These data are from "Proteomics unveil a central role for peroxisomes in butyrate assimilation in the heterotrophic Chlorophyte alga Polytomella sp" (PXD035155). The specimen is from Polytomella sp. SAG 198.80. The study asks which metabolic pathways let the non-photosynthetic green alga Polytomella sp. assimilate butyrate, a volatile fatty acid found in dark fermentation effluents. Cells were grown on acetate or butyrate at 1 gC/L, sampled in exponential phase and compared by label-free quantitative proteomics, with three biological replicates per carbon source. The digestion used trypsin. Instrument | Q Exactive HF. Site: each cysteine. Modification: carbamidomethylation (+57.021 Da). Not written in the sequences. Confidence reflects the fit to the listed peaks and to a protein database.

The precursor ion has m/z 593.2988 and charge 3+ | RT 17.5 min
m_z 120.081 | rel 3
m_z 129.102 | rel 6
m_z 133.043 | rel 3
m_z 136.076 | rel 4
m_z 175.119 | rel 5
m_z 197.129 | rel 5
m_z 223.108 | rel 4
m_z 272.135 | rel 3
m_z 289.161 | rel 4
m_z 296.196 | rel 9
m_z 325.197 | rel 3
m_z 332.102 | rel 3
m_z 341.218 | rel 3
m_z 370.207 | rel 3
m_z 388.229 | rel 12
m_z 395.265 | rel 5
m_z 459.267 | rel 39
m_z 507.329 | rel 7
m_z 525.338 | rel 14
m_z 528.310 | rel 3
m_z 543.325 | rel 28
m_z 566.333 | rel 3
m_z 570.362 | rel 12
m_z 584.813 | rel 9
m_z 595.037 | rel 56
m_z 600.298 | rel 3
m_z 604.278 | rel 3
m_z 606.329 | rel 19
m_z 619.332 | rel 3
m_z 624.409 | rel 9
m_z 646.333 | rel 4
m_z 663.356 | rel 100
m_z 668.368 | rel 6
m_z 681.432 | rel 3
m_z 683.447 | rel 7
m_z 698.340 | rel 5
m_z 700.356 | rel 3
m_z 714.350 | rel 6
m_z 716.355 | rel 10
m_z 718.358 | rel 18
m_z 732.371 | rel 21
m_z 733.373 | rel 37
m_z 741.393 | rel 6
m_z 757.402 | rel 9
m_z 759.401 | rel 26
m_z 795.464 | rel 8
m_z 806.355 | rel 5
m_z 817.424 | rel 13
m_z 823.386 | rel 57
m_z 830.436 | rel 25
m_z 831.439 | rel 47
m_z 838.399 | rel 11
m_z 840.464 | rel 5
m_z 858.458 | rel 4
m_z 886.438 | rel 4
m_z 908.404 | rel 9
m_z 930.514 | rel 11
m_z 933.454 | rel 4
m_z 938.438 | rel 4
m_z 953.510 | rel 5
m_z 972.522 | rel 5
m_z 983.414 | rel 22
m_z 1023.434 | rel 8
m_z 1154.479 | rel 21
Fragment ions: 175.119 = y1 +R; 289.161 = y2 +N; 388.229 = y3 +V; 459.267 = y4 +A; 606.329 = y5 +F; 663.356 = y6 +G; 823.386 = y7 +C; 983.414 = y8 +C; 1154.479 = y10 +GN; 525.338 = b5; 624.409 = b6 +V; 681.432 = b7 +G; 341.218 = b7²⁺; 795.464 = b8 +N; 272.135 = y2-NH3; 646.333 = y6-NH3; 806.355 = y7-NH3; 507.329 = b5-H2O; 197.129 = internal-PV; 296.196 = internal-PVV; 332.102 = internal-GNC; 370.207 = internal-VVGN; 395.265 = internal-PVVV; 120.081 = immonium F; 133.043 = immonium C(cam)
Candidate peptides:
#1 KTPVVVGNCCGFAVNR	99%
Mods: only the fixed ones; Calculated mass: 1776.8763 Da; Precursor mass error: -1.0 ppm; Share of listed intensity explained: 45%; Backbone bonds with an ion: 11 of 15; From protein: 3-hydroxyacyl-CoA dehydrogenase (PPAR00522_LOCUS4198, A0A7S0UTE4); Protein positions: 484-499; Order not shown by the fragments: K1-V5